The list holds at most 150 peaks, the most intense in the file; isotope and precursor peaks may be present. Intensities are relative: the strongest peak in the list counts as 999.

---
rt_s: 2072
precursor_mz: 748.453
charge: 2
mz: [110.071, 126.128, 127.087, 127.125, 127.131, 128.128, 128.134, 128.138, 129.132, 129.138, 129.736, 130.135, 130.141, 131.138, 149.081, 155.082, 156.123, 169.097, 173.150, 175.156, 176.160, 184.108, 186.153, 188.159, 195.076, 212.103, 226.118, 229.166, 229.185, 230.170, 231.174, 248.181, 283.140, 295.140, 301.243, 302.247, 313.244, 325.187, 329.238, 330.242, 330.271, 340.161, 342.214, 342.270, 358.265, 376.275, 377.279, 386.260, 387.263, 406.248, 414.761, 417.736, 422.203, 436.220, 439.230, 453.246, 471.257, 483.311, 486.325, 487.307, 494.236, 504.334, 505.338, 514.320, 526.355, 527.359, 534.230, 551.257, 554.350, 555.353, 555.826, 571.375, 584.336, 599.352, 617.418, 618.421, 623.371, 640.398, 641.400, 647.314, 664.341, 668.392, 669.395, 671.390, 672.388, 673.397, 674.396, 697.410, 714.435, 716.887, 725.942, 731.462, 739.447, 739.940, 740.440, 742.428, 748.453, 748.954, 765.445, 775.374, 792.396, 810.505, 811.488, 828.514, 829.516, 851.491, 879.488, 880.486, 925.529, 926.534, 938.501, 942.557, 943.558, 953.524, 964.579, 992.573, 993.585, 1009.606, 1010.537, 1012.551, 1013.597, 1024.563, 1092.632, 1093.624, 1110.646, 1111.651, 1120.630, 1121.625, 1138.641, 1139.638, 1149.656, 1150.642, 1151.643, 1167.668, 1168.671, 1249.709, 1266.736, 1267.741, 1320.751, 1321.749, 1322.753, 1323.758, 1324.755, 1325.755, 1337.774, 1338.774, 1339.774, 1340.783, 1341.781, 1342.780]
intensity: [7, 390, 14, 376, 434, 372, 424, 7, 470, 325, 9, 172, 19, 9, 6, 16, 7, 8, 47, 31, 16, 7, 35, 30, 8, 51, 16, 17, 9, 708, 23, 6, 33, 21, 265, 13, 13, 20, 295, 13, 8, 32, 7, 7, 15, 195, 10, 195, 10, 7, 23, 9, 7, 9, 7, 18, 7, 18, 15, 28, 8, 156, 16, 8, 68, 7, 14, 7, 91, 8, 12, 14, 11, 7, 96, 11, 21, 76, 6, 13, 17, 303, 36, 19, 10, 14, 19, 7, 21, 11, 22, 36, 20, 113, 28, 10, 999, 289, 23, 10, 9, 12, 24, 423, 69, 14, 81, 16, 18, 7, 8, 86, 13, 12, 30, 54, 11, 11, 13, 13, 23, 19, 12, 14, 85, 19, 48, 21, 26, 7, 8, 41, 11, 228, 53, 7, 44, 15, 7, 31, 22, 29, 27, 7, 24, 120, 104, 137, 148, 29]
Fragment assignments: 376.275 is y1 +K(+229.16) | 504.334 is y2 +Q | 617.418 is y3 +L | 731.462 is y4 +N | 828.514 is y5 +P | 414.761 is y5(2+) | 942.557 is y6 +N | 1013.597 is y7 +A | 1110.646 is y8 +P | 555.826 is y8(2+) | 1167.668 is y9 +G | 584.336 is y9(2+) | 329.238 is b1 +(+229.16)-V | 386.260 is b2 +G | 483.311 is b3 +P | 554.350 is b4 +A | 668.392 is b5 +N | 765.445 is b6 +P | 879.488 is b7 +N | 992.573 is b8 +L | 1120.630 is b9 +Q | 486.325 is y2-H2O | 487.307 is y2-NH3 | 714.435 is y4-NH3 | 811.488 is y5-NH3 | 406.248 is y5-NH3(2+) | 925.529 is y6-NH3 | 1093.624 is y8-NH3 | 1150.642 is y9-NH3 | 301.243 is a1 | 358.265 is a2 | 526.355 is a4 | 640.398 is a5 | 851.491 is a7 | 964.579 is a8 | 1092.632 is a9 | 739.447 is parent-H2O(2+) | 739.940 is parent-NH3(2+) | 748.453 is parent(2+) | 127.087 is int(GP-CO) | 155.082 is int(GP) | 169.097 is int(PA) | 184.108 is int(NP-CO) | 212.103 is int(NP) | 226.118 is int(GPA) | 283.140 is int(PAN) | 325.187 is int(PNL) | 340.161 is int(GPAN) | 439.230 is int(NPNL) | 453.246 is int(PNLQ) | 494.236 is int(PANPN) | 230.170 is cleaved tag | 126.128 is reporter | 127.125 is reporter | 127.131 is reporter | 128.128 is reporter | 128.134 is reporter | 128.138 is reporter | 129.132 is reporter | 129.138 is reporter | 130.135 is reporter | 130.141 is reporter | 131.138 is reporter | 231.174 is cleaved tag 13C | 302.247 is a1 13C | 330.242 is b1 13C | 377.279 is y1 13C | 387.263 is b2 13C | 505.338 is y2 13C | 527.359 is a4 13C | 555.353 is b4 13C | 618.421 is y3 13C | 641.400 is a5 13C | 669.395 is b5 13C | 740.440 is parent-NH3(2+) 13C | 748.954 is parent(2+) 13C | 829.516 is y5 13C | 880.486 is b7 13C | 926.534 is y6-NH3 13C | 943.558 is y6 13C | 993.585 is b8 13C | 1111.651 is y8 13C | 1121.625 is b9 13C | 1151.643 is y9-NH3 13C | 1168.671 is y9 13C
Ranking:
1. (+229.16)-VGPANPNLQK(+229.16) | 99%
Matched intensity: 86%; From protein: Carbonic anhydrase 1 (Ca1, B0BNN3); Species: Rattus norvegicus

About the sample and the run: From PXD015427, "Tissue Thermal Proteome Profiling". Species sampled: Rattus norvegicus. The proteins were cleaved with trypsin. Acquired on Q Exactive with HCD.